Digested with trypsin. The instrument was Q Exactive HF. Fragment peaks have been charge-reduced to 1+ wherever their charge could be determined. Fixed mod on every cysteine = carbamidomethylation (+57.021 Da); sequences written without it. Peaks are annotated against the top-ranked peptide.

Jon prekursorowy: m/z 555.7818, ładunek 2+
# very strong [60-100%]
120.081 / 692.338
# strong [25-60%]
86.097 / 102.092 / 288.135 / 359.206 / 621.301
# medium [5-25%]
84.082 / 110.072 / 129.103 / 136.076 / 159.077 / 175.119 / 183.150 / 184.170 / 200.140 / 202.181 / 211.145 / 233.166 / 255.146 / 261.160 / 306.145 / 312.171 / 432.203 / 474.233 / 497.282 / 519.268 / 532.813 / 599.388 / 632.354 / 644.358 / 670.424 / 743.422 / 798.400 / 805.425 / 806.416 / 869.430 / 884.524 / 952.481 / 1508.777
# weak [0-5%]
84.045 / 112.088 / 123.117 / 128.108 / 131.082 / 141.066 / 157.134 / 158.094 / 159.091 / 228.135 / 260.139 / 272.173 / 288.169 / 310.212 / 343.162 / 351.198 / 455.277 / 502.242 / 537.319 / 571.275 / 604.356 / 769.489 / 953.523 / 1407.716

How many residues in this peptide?
10 amino acid residues.

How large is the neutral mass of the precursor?
(m/z − 1.00728) × 2 = 1109.549 Da.

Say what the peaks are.
| m/z | ion |
|---|---|
| 175.119 | y1 +R |
| 272.173 | y2 +P |
| 359.206 | y3 +S |
| 474.233 | y4 +D |
| 621.301 | y5 +F |
| 692.338 | y6 +A |
| 805.425 | y7 +I |
| 159.077 | b2 +GT |
| 306.145 | b3 +F |
| 158.094 | y1-17 |
| 255.146 | y2-17 |
| 141.066 | b2-18 |
| 288.135 | b3-18 |
| 131.082 | a2 |
| 233.166 | FI-28 internal |
| 261.160 | FI internal |
| 86.097 | L/I immonium |
| 112.088 | R-17 immonium |
| 120.081 | F immonium |

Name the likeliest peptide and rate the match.
GTFIAFDSPR
Estimated confidence: very strong, 99%

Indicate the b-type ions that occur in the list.
b2 and b3.